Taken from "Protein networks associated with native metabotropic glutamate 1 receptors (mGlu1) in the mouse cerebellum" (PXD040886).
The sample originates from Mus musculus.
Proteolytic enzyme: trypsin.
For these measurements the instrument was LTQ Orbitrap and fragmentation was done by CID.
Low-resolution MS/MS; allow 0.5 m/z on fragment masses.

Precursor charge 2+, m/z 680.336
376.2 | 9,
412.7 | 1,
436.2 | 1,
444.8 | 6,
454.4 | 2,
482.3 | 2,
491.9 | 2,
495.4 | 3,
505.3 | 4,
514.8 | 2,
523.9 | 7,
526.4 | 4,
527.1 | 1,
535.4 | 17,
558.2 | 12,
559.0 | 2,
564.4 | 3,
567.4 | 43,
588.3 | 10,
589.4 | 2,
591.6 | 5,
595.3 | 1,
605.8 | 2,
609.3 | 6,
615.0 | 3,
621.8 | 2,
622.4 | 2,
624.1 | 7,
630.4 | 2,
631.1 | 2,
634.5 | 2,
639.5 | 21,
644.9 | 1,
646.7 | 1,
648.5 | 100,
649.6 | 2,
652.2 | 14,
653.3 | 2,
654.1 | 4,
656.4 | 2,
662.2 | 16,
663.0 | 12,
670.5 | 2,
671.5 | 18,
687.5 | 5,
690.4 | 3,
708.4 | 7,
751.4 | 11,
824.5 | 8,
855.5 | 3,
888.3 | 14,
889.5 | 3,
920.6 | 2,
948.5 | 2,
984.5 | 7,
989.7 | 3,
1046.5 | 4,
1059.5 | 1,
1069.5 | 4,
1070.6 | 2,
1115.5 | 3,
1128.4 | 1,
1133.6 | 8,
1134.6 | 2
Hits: {"LLSGTHVM(ox)EGSGR": "99%"}
Monoisotopic mass: 1358.6612 Da | Bonds covered: 8 of 12 | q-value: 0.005 | Neutral mass: 1358.657 Da
Annotated peaks:
376.2: y4
444.8: y8(2+)
495.4: y9(2+)
505.3: y5
523.9: y10(2+)
558.2: y11-H2O(2+)
567.4: y11(2+)
609.3: b6
652.2: y6
653.3: y6+i
671.5: precursor-H2O(2+)
690.4: b7-H2O
708.4: b7
751.4: y7
855.5: b8
888.3: y8
984.5: b9
1046.5: y10
1115.5: y11-H2O
1133.6: y11
1134.6: y11+i